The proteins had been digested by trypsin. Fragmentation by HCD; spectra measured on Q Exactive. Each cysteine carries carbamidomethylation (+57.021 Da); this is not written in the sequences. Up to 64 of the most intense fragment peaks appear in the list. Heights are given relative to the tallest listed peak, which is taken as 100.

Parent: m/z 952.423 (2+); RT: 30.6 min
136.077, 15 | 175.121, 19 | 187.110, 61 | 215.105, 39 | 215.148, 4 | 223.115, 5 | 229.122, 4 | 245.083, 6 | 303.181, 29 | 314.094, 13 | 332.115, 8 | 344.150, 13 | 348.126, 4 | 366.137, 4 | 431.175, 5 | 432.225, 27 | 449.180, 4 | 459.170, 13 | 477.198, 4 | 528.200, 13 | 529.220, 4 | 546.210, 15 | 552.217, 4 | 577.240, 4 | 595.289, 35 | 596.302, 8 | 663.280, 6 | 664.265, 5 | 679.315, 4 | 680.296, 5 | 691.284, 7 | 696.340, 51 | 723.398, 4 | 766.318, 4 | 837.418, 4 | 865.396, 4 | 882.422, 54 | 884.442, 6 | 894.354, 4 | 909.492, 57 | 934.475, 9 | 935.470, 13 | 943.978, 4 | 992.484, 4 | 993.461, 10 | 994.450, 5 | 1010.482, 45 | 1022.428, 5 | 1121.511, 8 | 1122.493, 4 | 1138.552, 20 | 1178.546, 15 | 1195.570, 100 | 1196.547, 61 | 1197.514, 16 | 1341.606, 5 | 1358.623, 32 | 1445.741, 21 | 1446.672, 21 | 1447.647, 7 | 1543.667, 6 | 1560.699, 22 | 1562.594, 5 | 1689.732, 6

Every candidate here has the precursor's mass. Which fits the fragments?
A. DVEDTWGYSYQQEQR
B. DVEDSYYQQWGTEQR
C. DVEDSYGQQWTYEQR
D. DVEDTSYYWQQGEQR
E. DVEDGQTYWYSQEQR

Final answer: C, DVEDSYGQQWTYEQR. Series b and y, matched ions: 8 for A, 11 for B, 15 for C, 8 for D and 8 for E.

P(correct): 99%
Peak labels: 1195.570 y9+, 187.110 a2+, 882.422 y6+, 696.340 y5+, 1010.482 y7+, 215.105 b2+, 595.289 y4+, 1358.623 y10+, 303.181 y2+, 432.225 y3+, 1560.699 y12+, 1138.552 y8+, 175.121 y1+, 546.210 b5+, 136.077 immonium Y, 1178.546 y9-NH3+, 344.150 b3+, 528.200 b5-H2O+, 993.461 y7-NH3+, 1121.511 y8-NH3+, 332.115 int EDS, 1689.732 y13+, 1543.667 y12-NH3+, 1341.606 y10-NH3+, 1022.428 b9+, 679.315 y5-NH3+, 865.396 y6-NH3+, 894.354 b8+, 229.122 int VE